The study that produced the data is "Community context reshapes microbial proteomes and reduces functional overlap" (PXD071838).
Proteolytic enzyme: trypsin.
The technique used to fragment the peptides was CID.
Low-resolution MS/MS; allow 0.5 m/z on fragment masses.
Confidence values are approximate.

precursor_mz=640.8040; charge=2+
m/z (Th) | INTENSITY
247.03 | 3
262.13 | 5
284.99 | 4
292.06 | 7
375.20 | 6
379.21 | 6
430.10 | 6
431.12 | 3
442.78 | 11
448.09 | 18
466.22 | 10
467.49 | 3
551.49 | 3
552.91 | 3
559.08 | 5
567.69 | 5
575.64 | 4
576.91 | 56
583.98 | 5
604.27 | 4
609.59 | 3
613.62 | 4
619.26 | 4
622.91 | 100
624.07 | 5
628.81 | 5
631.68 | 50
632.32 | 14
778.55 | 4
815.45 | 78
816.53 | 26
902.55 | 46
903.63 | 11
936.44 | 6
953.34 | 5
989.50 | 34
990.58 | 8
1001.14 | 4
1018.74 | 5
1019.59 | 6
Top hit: GAYSSPDDILDK, probability 0.99
Chemical formula: C55H85N13O22; Error: +0.2 ppm; Share of listed intensity explained: 65%; Bond coverage: 6 of 11; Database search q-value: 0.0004; From protein: Peptidase M16C associated domain-containing protein (SAMN02745229_02313, A0A1M5ZJ45); Location: 167-178; Protein's organism: Butyrivibrio fibrisolvens; Observed mass: 1279.593 Da; Residues whose order the peaks leave open: G1-A2, P6-I9, D11-K12
Peaks accounted for: 262.13: y2, 375.20: y3, 815.45: y7, 902.55: y8, 989.50: y9, 576.91: y10²⁺, 292.06: b3, 379.21: b4, 466.22: b5, 1019.59: b10, 442.78: y8-H2O²⁺, 448.09: b5-H2O, 631.68: prec-H2O²⁺, 816.53: y7 iso1, 903.63: y8 iso1, 990.58: y9 iso1